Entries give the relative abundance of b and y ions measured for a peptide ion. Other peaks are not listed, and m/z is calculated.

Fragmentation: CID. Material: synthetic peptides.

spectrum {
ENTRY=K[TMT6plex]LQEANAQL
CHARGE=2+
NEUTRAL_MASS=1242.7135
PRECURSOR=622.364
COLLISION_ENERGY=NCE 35
ProductMz  Relative  assignment
260.160  12  y2
331.198  7  y3
364.729  1  b4++
400.247  3  b5++
445.241  5  y4
457.269  9  b6++
471.349  9  b2
492.787  65  b7++
516.278  5  y5
556.817  100  b8++
599.408  25  b3
645.320  5  y6
728.450  10  b4
773.379  4  y7
799.488  19  b5
913.530  21  b6
984.568  47  b7
}

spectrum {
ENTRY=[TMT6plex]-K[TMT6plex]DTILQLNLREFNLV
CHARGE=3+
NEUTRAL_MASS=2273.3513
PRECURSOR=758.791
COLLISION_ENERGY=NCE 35
ProductMz  Relative  assignment
294.218  2  b1++
351.731  56  b2++
402.255  15  b3++
458.797  25  b4++
515.339  33  b5++
579.368  46  b6++
587.428  2  b1
621.324  4  y5
623.351  2  y10++
635.910  23  b7++
692.932  23  b8++
702.455  8  b2
777.425  8  y6
803.503  2  b3
827.524  10  b10++
890.509  6  y7
892.046  10  b11++
916.587  6  b4
965.580  21  b12++
1004.552  27  y8
1022.601  100  b13++
1029.671  6  b5
1079.143  23  b14++
1117.636  17  y9
1245.695  15  y10
1358.779  8  y11
1572.911  10  y13
}

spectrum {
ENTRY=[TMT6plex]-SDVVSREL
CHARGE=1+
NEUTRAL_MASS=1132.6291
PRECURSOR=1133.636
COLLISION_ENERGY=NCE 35
ProductMz  Relative  assignment
417.246  1  y3
432.229  14  b2
504.278  2  y4
531.298  12  b3
603.346  3  y5
630.366  18  b4
702.414  100  y6
717.398  6  b5
817.441  8  y7
873.499  23  b6
1002.542  25  b7
}

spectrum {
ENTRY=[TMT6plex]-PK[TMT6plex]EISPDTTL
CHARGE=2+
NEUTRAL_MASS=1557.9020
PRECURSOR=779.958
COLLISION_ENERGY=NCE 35
ProductMz  Relative  assignment
507.323  17  b5++
546.277  9  y5
555.850  1  b6++
613.363  100  b7++
633.309  4  y6
663.887  22  b8++
684.481  4  b2
714.411  25  b9++
813.523  9  b3
926.608  14  b4
1013.640  26  b5
1225.719  3  b7
1326.767  1  b8
}

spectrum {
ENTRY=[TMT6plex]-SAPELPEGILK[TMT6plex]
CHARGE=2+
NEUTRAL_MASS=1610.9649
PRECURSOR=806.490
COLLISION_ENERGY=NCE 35
ProductMz  Relative  assignment
317.202  17  b1
376.276  21  y1
388.239  35  b2
443.284  1  y6++
485.292  1  b3
489.360  20  y2
602.444  3  y3
612.874  4  y9++
614.335  46  b4
648.392  2  y10++
659.465  30  y4
727.419  55  b5
788.508  7  y5
824.472  2  b6
885.561  100  y6
953.514  19  b7
998.645  26  y7
1010.536  7  b8
1123.620  14  b9
1127.687  4  y8
1224.740  82  y9
1236.704  18  b10
1295.777  15  y10
}

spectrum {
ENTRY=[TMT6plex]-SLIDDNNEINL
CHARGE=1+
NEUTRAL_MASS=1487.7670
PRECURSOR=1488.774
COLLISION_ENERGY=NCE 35
ProductMz  Relative  assignment
430.286  3  b2
543.370  12  b3
658.397  53  b4
773.424  70  b5
887.467  12  b6
1001.510  22  b7
1130.553  99  b8
1172.579  2  y10
1243.637  100  b9
1357.680  65  b10
}

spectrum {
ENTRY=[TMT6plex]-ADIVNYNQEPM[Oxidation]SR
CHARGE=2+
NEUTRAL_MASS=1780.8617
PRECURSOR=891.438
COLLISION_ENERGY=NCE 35
ProductMz  Relative  assignment
416.234  100  b2
506.239  40  y4
529.318  40  b3
628.387  40  b4
742.430  20  b5
1154.490  40  y9
1253.558  20  y10
1276.637  100  b9
1366.642  40  y11
}

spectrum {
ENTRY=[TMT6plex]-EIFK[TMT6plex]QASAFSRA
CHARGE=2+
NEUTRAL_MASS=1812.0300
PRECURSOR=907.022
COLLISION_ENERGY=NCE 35
ProductMz  Relative  assignment
333.188  4  y3
359.213  30  b1
472.297  24  b2
480.257  9  y4
551.294  11  y5
588.363  14  b6++
597.843  11  y9++
619.365  18  b3
631.879  30  b7++
638.326  23  y6
667.398  28  b8++
671.377  21  y10++
709.363  27  y7
727.919  100  y11++
740.932  36  b9++
784.448  25  b10++
837.421  36  y8
862.498  87  b11++
976.623  28  b4
1104.682  32  b5
1175.719  25  b6
1194.679  28  y9
1262.751  14  b7
1333.788  12  b8
1341.748  35  y10
1454.832  26  y11
1480.856  11  b9
1567.888  10  b10
}

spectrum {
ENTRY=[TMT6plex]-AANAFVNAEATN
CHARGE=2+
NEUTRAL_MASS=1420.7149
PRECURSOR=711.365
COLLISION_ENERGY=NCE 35
ProductMz  Relative  assignment
234.108  16  y2
305.146  16  y3
434.188  11  y4
486.287  5  b3
505.225  11  y5
557.324  21  b4
619.268  53  y6
704.393  21  b5
803.461  100  b6
865.405  11  y8
917.504  26  b7
988.541  53  b8
1117.584  74  b9
1188.621  68  b10
}

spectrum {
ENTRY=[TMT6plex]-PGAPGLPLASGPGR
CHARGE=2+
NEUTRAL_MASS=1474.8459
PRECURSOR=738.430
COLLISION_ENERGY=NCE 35
ProductMz  Relative  assignment
329.193  1  y3
384.244  27  b2
386.215  3  y4
455.282  47  b3
473.247  4  y5
544.284  3  y6
552.334  1  b4
609.356  9  b5
722.440  17  b6
754.421  22  y8
867.505  3  y9
924.526  6  y10
932.577  8  b8
1003.614  12  b9
1021.579  100  y11
1090.646  6  b10
1092.616  6  y12
1147.667  6  b11
1149.637  8  y13
1301.741  5  b13
}